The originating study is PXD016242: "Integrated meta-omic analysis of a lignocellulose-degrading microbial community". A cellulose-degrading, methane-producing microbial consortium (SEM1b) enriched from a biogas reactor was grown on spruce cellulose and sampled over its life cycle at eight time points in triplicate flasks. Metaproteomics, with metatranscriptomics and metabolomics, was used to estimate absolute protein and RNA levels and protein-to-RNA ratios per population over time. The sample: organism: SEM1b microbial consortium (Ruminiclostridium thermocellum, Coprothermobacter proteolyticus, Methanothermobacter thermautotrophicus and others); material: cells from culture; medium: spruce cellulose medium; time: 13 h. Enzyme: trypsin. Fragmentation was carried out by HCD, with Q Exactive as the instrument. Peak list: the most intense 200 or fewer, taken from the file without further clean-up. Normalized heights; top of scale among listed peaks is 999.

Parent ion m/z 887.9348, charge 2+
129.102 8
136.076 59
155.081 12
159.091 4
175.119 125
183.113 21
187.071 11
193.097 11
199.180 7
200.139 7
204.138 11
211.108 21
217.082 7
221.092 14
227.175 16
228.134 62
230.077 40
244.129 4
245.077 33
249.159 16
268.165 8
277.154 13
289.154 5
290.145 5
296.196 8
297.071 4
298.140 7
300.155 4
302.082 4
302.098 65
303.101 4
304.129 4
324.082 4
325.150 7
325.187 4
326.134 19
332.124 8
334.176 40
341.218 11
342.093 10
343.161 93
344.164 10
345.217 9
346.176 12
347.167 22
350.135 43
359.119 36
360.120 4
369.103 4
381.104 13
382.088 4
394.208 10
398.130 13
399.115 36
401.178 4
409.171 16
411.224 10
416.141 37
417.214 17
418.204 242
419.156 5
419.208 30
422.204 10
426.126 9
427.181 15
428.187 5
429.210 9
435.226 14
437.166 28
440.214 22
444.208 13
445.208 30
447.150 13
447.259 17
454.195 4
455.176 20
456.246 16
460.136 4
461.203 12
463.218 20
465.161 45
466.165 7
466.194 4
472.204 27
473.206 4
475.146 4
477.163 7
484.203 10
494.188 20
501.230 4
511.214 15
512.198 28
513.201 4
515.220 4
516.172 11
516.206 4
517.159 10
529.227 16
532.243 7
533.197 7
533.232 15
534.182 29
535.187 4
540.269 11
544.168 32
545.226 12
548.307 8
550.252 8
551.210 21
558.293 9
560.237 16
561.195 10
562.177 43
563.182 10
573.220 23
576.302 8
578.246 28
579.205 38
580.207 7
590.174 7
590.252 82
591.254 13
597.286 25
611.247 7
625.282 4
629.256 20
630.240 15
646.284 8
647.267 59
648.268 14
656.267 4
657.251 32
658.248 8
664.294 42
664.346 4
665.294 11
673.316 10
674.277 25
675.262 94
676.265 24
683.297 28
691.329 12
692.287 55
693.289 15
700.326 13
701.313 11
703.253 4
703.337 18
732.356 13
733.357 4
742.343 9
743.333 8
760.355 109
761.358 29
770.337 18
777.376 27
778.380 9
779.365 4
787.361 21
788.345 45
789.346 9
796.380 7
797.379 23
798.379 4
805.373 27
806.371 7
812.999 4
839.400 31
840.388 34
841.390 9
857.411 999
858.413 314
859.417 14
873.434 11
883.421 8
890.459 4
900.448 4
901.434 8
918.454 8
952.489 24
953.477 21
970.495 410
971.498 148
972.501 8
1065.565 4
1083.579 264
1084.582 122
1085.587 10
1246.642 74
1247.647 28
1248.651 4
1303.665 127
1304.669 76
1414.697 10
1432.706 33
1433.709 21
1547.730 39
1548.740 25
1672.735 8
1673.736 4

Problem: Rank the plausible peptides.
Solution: LNDEGYILPGLGDAGDR, 99%

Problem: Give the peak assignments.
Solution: 175.119: y1 +R, 290.145: y2 +D, 347.167: y3 +G, 418.204: y4 +A, 533.232: y5 +D, 590.252: y6 +G, 703.337: y7 +L, 760.355: y8 +G, 857.411: y9 +P, 429.210: y9^2+, 970.495: y10 +L, 1083.579: y11 +I, 1246.642: y12 +Y, 1303.665: y13 +G, 1432.706: y14 +E, 1547.730: y15 +D, 228.134: b2 +LN, 343.161: b3 +D, 472.204: b4 +E, 529.227: b5 +G, 692.287: b6 +Y, 805.373: b7 +I, 918.454: b8 +L, 401.178: y4-17, 515.220: y5-18, 516.206: y5-17, 742.343: y8-18, 743.333: y8-17, 839.400: y9-18, 840.388: y9-17, 952.489: y10-18, 1065.565: y11-18, 1414.697: y14-18, 211.108: b2-17, 325.150: b3-18, 326.134: b3-17, 454.195: b4-18, 455.176: b4-17, 511.214: b5-18, 512.198: b5-17, 674.277: b6-18, 675.262: b6-17, 787.361: b7-18, 788.345: b7-17, 900.448: b8-18, 901.434: b8-17, 200.139: a2, 444.208: a4, 501.230: a5, 664.294: a6, 777.376: a7, 890.459: a8, 155.081: PG internal, 187.071: EG internal, 193.097: GY-28 internal, 199.180: IL-28 internal, 217.082: DE-28 internal, 221.092: GY internal, 227.175: IL internal, 230.077: ND internal, 245.077: DE internal, 249.159: YI-28 internal, 268.165: LPG internal, 277.154: YI internal, 302.098: DEG internal, 325.187: PGLG internal, 332.124: EGY-18 internal, 334.176: GYI internal, 350.135: EGY internal, 359.119: NDE internal, 416.141: NDEG internal, 440.214: PGLGD internal, 447.259: GYIL internal, 463.218: EGYI internal, 465.161: DEGY internal, 136.076: Y immonium, 303.101: DEG internal iso1, 344.164: b3 iso1, 360.120: NDE internal iso1, 419.208: y4 iso1, 466.165: DEGY internal iso1, 473.206: b4 iso1, 513.201: b5-17 iso1, 591.254: y6 iso1, 665.294: a6 iso1, 676.265: b6-17 iso1, 693.289: b6 iso1, 761.358: y8 iso1, 778.380: a7 iso1, 789.346: b7-17 iso1, 806.371: b7 iso1, 841.390: y9-17 iso1, 858.413: y9 iso1, 859.417: y9 iso2, 971.498: y10 iso1, 972.501: y10 iso2, 1084.582: y11 iso1, 1085.587: y11 iso2, 1247.647: y12 iso1, 1248.651: y12 iso2, 1304.669: y13 iso1, 1433.709: y14 iso1, 1548.740: y15 iso1